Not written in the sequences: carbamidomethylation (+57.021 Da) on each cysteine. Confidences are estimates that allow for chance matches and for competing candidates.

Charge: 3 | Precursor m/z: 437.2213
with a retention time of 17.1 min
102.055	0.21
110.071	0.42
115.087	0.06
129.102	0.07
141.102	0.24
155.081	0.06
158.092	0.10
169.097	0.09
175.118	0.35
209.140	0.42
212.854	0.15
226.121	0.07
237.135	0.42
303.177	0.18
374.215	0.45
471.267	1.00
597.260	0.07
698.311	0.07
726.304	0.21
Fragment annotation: y1+ at 175.118; y3+ at 303.177; y4+ at 374.215; y5+ at 471.267; b2+ at 237.135; b6+ at 597.260; b7+ at 726.304; y1-NH3+ at 158.092; a2+ at 209.140; a7+ at 698.311; int PA-CO at 141.102; int PA at 169.097; int PAG at 226.121; imm(E) at 102.055; imm(H) at 110.071
Proposed peptides: {"HVSESGEIPAGAR": 0.99}
Molecular formula: C54H88N18O20; Calculated mass: 1308.6422 Da; Error: -0.1 ppm; Explained intensity: 93%; Bond coverage: 7 of 12; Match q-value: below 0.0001; Precursor neutral mass: 1308.642 Da; Order not shown by the fragments: H1-V2, S3-G6, G11-A12

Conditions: The sample derives from Microbacterium sp. LEw-1055. The sample: strain: Viu22. Protease used: trypsin. The measurements were made on Q Exactive HF.